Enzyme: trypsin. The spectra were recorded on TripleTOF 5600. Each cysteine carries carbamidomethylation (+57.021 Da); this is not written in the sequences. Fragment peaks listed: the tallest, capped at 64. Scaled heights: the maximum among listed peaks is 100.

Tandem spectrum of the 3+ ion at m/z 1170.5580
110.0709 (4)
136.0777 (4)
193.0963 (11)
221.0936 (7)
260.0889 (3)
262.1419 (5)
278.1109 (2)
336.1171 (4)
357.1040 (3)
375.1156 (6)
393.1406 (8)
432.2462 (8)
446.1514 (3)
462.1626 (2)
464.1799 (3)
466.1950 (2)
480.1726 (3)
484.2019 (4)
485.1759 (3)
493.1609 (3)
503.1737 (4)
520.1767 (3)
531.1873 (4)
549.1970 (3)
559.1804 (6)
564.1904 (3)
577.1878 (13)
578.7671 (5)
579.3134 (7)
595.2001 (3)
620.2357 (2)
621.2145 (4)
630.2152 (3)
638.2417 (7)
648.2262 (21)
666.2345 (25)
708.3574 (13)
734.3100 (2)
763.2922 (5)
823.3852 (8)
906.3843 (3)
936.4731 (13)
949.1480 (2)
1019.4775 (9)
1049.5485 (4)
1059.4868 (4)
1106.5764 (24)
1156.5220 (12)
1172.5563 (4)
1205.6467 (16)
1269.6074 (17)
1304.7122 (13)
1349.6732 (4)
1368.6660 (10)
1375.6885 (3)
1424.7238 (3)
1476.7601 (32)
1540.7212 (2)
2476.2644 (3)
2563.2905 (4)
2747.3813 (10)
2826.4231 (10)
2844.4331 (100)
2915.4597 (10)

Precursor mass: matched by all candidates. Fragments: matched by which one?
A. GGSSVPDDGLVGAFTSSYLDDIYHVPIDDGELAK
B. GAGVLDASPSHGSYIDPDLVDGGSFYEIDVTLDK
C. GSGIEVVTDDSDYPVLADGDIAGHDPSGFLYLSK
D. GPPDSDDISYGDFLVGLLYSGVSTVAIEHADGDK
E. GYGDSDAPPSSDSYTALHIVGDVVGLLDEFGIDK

E, namely GYGDSDAPPSSDSYTALHIVGDVVGLLDEFGIDK. Ion matches (b and y): 0 for A, 1 for B, 0 for C, 2 for D and 23 for E.

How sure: 0.99
Peak assignments:
2844.4331 → y27
1476.7601 → y14
666.2345 → b7
1106.5764 → y10
648.2262 → b7-H2O
1205.6467 → y11
577.1878 → b6-H2O
708.3574 → y6
936.4731 → y8
1304.7122 → y12
193.0963 → a2
2747.3813 → y26
2826.4231 → y27-H2O
2915.4597 → y28
393.1406 → b4
432.2462 → y4
823.3852 → y7
579.3134 → y5
638.2417 → a7
221.0936 → b2
375.1156 → int(GDSD)
763.2922 → b8
262.1419 → y2
1049.5485 → y9
484.2019 → int(PPSSD)
136.0777 → Imm-Y
2563.2905 → y24
110.0709 → Imm-H
336.1171 → int(YGD)
595.2001 → b6
260.0889 → int(GDS)
2476.2644 → y23
480.1726 → b5
278.1109 → b3
462.1626 → b5-H2O